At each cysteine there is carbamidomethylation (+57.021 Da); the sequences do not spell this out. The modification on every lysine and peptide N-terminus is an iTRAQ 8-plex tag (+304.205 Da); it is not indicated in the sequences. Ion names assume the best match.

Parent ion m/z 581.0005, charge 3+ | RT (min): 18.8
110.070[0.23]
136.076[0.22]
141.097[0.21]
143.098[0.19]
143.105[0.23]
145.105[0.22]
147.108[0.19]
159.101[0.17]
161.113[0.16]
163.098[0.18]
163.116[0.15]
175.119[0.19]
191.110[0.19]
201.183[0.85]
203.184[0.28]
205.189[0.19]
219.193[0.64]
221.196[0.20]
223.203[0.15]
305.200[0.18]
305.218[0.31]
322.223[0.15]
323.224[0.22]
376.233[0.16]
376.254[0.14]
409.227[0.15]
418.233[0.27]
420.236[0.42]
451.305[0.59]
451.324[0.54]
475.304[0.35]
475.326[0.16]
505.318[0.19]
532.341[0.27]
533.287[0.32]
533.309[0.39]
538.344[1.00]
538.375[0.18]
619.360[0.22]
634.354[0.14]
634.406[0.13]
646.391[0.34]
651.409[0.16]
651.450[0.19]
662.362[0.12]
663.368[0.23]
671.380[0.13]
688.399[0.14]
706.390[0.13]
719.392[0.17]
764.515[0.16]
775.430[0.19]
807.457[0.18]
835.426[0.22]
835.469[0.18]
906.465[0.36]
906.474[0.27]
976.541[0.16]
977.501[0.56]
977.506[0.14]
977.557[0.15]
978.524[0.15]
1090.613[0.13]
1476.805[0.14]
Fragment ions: 451.324 is y1 +K, 538.344 is y2 +S, 651.450 is y3 +L, 764.515 is y4 +L, 533.309 is b2 +LD, 662.362 is b3 +E, 775.430 is b4 +L, 977.506 is b6 +SD, 1090.613 is b7 +L, 634.406 is y3-NH3, 505.318 is a2, 634.354 is a3, 978.524 is b6 M+1
Possible peptides:
- LDELSDLLSK (0.98)
Chemical formula: C63[13C]14H133N17[15N]2O25; Calculated monoisotopic mass: 1740.0130 Da; Mass error: -19.1 ppm; Bonds covered: 7 of 9; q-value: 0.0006; Observed mass: 1739.980 Da

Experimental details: The sample material stems from Arachis hypogaea. Sample details: run type: fraction series; material: shell; extract: high-pH reversed-phase peptide fraction; itraq channels: mixed treatment conditions. Proteins were proteolysed with trypsin. The instrument used was TripleTOF 5600.